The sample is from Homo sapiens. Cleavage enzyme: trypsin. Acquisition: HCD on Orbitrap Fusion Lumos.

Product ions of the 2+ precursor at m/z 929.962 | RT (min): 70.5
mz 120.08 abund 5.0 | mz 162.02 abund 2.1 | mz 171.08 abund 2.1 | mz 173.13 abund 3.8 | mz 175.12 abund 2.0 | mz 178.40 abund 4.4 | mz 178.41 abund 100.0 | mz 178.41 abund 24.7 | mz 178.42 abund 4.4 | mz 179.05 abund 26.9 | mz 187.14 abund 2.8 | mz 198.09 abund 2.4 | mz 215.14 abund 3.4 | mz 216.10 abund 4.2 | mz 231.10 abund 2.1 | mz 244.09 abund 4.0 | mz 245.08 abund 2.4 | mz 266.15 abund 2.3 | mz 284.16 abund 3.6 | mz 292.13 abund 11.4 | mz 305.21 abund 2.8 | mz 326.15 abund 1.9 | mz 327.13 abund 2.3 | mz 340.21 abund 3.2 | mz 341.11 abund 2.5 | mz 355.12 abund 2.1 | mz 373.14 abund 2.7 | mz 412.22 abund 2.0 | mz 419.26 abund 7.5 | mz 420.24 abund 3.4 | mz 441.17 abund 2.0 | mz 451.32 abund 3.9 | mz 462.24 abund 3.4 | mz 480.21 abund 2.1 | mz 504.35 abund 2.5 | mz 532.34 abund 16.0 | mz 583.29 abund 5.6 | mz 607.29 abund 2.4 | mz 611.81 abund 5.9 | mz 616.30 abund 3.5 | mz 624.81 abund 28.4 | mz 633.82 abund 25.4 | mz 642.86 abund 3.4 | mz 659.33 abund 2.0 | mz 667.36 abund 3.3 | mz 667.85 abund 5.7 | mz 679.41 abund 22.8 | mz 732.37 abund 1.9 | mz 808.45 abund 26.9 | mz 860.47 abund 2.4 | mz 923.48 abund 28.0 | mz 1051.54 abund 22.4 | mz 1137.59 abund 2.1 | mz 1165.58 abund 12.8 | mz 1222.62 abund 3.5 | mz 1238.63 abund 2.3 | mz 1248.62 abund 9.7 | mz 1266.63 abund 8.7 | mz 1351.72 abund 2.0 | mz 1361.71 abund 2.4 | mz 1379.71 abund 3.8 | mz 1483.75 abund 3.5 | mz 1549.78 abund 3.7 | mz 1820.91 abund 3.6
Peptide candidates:
- (+304.21)-NLFEDQNTLTSIC(+57.02): 0.99
Bond coverage: 11 of 12
From protein: Exportin-2 (CSE1L, P55060)
Protein positions: 332-344
Termini: one end was not made by the enzyme
Fragment assignments:
- 179.05: y1
- 292.13: y2
- 480.21: y4
- 419.26: b1
- 532.34: b2
- 679.41: b3
- 808.45: b4
- 923.48: b5
- 1051.54: b6
- 1165.58: b7
- 1266.63: b8
- 1379.71: b9
- 1248.62: b8-H2O
- 1361.71: b9-H2O
- 1549.78: b11-H2O
- 504.35: a2
- 1137.59: a7
- 1238.63: a8
- 1351.72: a9
- 187.14: int(TL-CO)
- 198.09: int(NT-H2O)
- 215.14: int(TL)
- 216.10: int(NT)
- 244.09: int(DQ)
- 245.08: int(ED)
- 355.12: int(EDQ-H2O)
- 373.14: int(EDQ)
- 120.08: imm(F)
- 305.21: whole tag